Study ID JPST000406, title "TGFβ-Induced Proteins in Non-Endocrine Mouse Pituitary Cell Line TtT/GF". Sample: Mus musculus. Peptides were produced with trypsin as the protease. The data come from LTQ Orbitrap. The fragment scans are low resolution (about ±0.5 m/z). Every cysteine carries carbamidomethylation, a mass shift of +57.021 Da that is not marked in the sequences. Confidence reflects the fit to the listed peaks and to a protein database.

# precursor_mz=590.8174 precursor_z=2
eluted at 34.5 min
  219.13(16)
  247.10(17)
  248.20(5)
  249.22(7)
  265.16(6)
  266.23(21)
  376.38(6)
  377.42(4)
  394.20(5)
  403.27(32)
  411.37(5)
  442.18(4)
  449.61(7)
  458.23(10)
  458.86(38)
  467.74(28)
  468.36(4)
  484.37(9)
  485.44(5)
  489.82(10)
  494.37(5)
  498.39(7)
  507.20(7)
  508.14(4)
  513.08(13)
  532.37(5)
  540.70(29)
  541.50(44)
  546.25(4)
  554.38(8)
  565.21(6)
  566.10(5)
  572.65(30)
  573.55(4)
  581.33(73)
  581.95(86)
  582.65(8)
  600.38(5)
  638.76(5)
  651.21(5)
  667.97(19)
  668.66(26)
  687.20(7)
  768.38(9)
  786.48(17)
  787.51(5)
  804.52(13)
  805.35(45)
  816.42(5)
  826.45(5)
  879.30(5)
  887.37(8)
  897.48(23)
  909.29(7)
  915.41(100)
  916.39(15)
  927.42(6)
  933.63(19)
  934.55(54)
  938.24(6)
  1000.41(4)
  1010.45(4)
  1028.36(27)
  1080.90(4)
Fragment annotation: 915.41 is b8, 581.95 is parent-H2O^2, 581.33 is y5, 934.55 is y8, 805.35 is y7, 541.50 is y9^2, 403.27 is y7^2, 467.74 is y8^2, 1028.36 is b9, 897.48 is b8-H2O, 266.23 is y2, 247.10 is b2, 786.48 is b7, 219.13 is a2, 916.39 is b8 13C, 513.08 is b4, 458.23 is b8^2, 768.38 is b7-H2O, 887.37 is a8, 687.20 is b6, 249.22 is y2-NH3, 600.38 is b5, 494.37 is y4, 1010.45 is b9-H2O
Call: VFEHSSVELK(+6)
Chance of being right: 99%
Mods: a heavy SILAC label on K10 | Precursor error: -2.4 ppm | Matched intensity: 65% | Backbone bonds with an ion: 9 of 9 | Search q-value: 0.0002 | Taxon: Mus musculus | Neutral mass: 1179.620 Da | Order not shown by the fragments: none